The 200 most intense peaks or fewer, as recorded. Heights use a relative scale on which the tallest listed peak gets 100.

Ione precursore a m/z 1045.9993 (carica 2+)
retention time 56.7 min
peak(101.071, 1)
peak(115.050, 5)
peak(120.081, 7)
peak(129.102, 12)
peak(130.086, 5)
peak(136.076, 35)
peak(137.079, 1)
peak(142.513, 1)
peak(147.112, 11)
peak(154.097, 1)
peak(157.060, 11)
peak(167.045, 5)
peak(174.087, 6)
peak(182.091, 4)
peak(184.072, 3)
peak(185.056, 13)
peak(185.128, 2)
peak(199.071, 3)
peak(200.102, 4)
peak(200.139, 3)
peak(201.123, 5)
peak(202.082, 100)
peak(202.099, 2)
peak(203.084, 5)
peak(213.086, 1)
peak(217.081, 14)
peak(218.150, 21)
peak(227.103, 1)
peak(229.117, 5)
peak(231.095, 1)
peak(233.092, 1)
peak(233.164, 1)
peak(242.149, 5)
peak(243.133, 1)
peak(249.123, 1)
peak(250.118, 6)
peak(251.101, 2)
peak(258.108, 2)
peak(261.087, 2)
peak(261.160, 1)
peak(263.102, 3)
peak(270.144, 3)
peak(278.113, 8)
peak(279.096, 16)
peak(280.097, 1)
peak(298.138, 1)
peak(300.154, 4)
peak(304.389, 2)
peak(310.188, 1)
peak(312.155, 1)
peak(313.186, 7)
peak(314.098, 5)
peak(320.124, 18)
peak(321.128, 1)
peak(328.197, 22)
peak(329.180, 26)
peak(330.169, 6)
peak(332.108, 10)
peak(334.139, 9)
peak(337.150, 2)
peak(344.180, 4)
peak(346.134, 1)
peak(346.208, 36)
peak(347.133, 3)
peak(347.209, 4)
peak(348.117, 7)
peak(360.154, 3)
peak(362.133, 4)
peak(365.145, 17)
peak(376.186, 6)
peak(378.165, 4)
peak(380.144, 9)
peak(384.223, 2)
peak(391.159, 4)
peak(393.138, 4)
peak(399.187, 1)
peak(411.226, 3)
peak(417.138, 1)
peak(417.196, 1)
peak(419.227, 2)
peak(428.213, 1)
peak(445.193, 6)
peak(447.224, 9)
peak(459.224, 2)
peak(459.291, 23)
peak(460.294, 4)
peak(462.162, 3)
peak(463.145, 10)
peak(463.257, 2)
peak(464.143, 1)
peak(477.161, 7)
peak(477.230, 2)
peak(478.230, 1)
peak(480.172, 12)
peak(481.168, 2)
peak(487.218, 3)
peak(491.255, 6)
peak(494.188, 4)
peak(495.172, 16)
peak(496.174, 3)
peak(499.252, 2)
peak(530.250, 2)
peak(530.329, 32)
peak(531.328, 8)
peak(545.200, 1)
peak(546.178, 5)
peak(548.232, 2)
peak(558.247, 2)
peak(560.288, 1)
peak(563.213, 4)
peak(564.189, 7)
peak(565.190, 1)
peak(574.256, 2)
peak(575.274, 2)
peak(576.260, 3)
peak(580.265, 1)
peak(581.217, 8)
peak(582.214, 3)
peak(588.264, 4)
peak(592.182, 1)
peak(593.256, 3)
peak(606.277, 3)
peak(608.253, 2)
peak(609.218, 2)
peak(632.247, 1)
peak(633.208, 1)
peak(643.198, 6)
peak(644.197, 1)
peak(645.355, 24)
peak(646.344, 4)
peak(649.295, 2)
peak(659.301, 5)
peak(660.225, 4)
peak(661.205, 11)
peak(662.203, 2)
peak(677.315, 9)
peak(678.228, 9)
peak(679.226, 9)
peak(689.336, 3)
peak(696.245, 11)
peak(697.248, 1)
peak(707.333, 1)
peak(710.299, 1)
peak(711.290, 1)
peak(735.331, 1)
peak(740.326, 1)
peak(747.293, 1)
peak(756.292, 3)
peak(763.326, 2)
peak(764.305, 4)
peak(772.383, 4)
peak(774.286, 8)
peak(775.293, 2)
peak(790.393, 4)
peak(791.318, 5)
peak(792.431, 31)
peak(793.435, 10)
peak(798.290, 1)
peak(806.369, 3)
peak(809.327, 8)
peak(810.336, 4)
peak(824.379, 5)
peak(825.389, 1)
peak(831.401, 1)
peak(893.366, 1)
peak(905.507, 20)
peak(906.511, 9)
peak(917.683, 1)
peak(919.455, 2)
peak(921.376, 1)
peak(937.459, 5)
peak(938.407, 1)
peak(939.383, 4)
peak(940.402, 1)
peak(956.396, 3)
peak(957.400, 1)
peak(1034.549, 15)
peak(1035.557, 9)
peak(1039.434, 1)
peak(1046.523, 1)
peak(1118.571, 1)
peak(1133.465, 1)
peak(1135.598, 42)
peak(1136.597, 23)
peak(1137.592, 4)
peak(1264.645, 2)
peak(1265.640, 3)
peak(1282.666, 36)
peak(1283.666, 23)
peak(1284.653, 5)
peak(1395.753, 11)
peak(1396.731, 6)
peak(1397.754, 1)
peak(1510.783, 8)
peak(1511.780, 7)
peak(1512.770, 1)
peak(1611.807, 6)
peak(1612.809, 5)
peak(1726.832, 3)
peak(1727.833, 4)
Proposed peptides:
1. SNYDTDLFTEIFDAIQAK - 0.99
Modifications: none
Calculated mass: 2089.9844 Da
Precursor error: -0.2 ppm
Intensity explained: 72%
Backbone bonds with an ion: 15 of 17
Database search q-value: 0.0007
Protein: Alanine--tRNA ligase (PCOR1329_LOCUS26152, A0ABN9S382)
Protein positions: 298-315
Precursor neutral mass: 2089.984 Da
Peak identities: 147.112: y1; 218.150: y2; 346.208: y3; 459.291: y4; 530.329: y5; 645.355: y6; 905.507: y8; 1034.549: y9; 1135.598: y10; 1282.666: y11; 1395.753: y12; 1510.783: y13; 202.082: b2; 365.145: b3; 480.172: b4; 581.217: b5; 696.245: b6; 809.327: b7; 956.396: b8; 129.102: y1-H2O; 130.086: y1-NH3; 200.139: y2-H2O; 201.123: y2-NH3; 328.197: y3-H2O; 329.180: y3-NH3; 1118.571: y10-NH3; 1264.645: y11-H2O; 1265.640: y11-NH3; 184.072: b2-H2O; 185.056: b2-NH3; 347.133: b3-H2O; 348.117: b3-NH3; 462.162: b4-H2O; 463.145: b4-NH3; 563.213: b5-H2O; 564.189: b5-NH3; 791.318: b7-H2O; 1039.434: b9-H2O; 174.087: a2; 337.150: a3; 185.128: AI internal; 199.071: DT-H2O internal; 200.102: QA internal; 217.081: DT internal; 229.117: DL internal; 233.164: LF-CO internal; 242.149: IQ internal; 243.133: EI internal; 249.123: FT internal; 250.118: NY-CO internal; 251.101: YD-CO internal; 261.160: LF internal; 263.102: FD internal; 278.113: NY internal; 279.096: YD internal; 300.154: DAI internal; 313.186: AIQ internal; 314.098: DTD-H2O internal; 332.108: DTD internal; 334.139: FDA internal; 344.180: TEI internal; 360.154: FTE-H2O internal; 362.133: YDT-H2O internal; 376.186: DLF internal; 378.165: FTE internal; 380.144: YDT internal; 384.223: AIQA internal; 393.138: NYD internal; 428.213: DAIQ internal; 445.193: DTDL internal; 447.224: IFDA internal; 477.230: TDLF internal; 494.188: NYDT internal; 495.172: YDTD internal; 101.071: Q immonium; 120.081: F immonium; 136.076: Y immonium; 137.079: Y immonium M+1; 203.084: b2 M+1; 280.097: YD internal M+1; 347.209: y3 M+1; 460.294: y4 M+1; 478.230: TDLF internal M+1; 496.174: YDTD internal M+1; 531.328: y5 M+1; 565.190: b5-NH3 M+1; 697.248: b6 M+1; 810.336: b7 M+1; 906.511: y8 M+1; 957.400: b8 M+1; 1035.557: y9 M+1; 1136.597: y10 M+1; 1137.592: y10 M+2; 1283.666: y11 M+1; 1511.780: y13 M+1; 1512.770: y13 M+2

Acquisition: Taxonomy: Prorocentrum donghaiense. Sample details: material: cells (field phytoplankton); setting: coastal sea, dinoflagellate bloom area; extract: tryptic peptides, high-pH reversed-phase fraction. Peptides were produced with trypsin as the protease. Peptides were fragmented with HCD and the spectra were recorded on Q Exactive HF.